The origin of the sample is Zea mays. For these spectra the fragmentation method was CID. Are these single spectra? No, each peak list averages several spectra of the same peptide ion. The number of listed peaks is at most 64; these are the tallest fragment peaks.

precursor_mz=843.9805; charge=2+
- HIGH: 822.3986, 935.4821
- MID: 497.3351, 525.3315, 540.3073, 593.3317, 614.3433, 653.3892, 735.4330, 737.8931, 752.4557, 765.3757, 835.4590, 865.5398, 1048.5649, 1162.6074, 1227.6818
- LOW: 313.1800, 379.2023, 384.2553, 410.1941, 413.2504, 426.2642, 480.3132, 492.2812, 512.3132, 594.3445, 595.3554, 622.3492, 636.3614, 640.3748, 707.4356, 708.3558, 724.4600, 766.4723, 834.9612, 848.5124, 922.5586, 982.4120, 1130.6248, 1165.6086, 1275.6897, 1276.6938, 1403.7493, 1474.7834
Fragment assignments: y3 (379.2023) | y4 (492.2812) | y5 (593.3317) | y6 (708.3558) | y7 (765.3757) | y8 (822.3986) | y9 (935.4821) | y10 (1048.5649) | y11 (1162.6074) | y12 (1275.6897) | y14 (1403.7493) | y15 (1474.7834) | y15^2 (737.8931) | b6 (525.3315) | b8 (752.4557) | b9 (865.5398) | b10 (922.5586) | b7-17 (622.3492) | b8-17 (735.4330) | b9-17 (848.5124) | a6 (497.3351) | a8 (724.4600) | prec-18^2 (834.9612) | prec-17^2 (835.4590) | int. AGAL (313.1800) | y5 M+1 (594.3445) | y5 M+2 (595.3554) | y12 M+1 (1276.6938)
First choice: LVAGALNLIGGDTLFGR
How sure: very high, 99%
Modified residues: none; Intensity explained: 78%; Backbone bonds with an ion: 12 of 16; Order not fixed by the main ion series: L1-V2, G4-A5, F15-R17